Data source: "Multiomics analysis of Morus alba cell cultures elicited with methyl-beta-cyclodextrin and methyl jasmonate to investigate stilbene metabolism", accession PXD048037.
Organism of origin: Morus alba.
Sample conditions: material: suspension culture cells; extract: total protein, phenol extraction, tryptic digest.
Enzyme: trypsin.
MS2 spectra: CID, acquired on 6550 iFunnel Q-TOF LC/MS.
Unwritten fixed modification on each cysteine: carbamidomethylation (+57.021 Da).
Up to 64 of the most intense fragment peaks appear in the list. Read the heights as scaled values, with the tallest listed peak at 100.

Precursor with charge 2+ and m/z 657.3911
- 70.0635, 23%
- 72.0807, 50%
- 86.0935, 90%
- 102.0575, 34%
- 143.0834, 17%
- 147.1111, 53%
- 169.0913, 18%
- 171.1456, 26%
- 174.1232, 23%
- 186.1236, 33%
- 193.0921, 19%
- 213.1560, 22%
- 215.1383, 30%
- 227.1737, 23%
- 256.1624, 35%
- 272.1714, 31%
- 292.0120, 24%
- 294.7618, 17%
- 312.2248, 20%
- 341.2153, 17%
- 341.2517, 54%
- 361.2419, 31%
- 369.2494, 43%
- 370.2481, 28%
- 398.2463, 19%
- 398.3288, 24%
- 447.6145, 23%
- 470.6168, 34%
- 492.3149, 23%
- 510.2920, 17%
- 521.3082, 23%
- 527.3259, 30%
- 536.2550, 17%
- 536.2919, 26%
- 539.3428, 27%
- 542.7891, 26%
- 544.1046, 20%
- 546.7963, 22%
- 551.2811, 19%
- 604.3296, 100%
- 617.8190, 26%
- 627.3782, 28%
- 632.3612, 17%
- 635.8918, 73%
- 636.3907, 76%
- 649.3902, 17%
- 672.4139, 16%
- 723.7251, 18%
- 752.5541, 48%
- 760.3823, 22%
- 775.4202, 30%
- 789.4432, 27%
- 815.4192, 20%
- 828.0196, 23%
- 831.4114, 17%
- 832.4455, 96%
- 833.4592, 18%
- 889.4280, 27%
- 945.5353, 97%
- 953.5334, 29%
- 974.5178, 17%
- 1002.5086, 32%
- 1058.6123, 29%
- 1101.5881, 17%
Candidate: VGVIIGK(+43.01)GGETIK (confidence 90%)
Chemical formula: C58H104N16O18 | Monoisotopic mass: 1312.7715 Da | Mass error: -2.9 ppm | Explained intensity: 40% | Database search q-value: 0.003 | Source protein: Far upstream element-binding protein 2 (L484_019523, W9R3G4) | Measured neutral mass: 1312.768 Da | Order not fixed by the main ion series: V1-V3, G8-E10, T11-I12
Fragment annotation: imm(V) 72.08 | imm(L/I) 86.09 | y(1) 147.11 | b(3) 256.16 | a(4) 341.25 | y(3) 361.24 | b(4) 369.25 | y(10)-NH3(2+) 521.31 | b(6) 539.34 | y(6) 604.33 | y(7) 775.42 | y(8)-NH3 815.42 | y(8) 832.45 | y(9) 945.54 | b(10) 953.53 | y(10) 1058.61